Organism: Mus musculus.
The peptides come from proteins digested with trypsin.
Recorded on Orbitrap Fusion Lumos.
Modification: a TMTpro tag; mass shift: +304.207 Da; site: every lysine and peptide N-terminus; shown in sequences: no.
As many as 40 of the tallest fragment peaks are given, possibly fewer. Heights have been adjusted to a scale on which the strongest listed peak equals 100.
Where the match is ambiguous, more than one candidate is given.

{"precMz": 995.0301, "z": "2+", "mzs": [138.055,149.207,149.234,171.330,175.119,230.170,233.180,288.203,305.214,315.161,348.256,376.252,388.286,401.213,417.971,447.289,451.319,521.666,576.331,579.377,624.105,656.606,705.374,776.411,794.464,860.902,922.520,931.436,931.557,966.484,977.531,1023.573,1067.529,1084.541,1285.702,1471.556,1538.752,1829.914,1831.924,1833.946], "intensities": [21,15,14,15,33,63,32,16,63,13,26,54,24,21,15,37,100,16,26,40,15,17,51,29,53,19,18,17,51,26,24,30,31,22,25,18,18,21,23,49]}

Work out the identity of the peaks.
451.319 is y(1) | 579.377 is y(2) | 794.464 is y(4) | 922.520 is y(5) | 1023.573 is y(6) | 376.252 is b(1) | 447.289 is b(2) | 576.331 is b(3) | 705.374 is b(4) | 776.411 is b(5) | 966.484 is b(6) | 1067.529 is b(7) | 1538.752 is b(11) | 348.256 is a(1) | 305.214 is cleaved tag

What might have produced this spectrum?
AAEEAW[Trp->Kynurenin]TQSQQK
Confidence: fairly high

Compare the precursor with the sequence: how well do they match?
Error -0.2 ppm vs. calculated m/z 995.0303.

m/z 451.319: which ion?
m/z 451.319 is assigned as y(1), that is, the last residue (K), charge 1+.

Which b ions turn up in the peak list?
b1, b2, b3, b4, b5, b6, b7 and b11.

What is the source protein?
DnaJ homolog subfamily C member 1 (Dnajc1, Q61712), residues 490 to 501.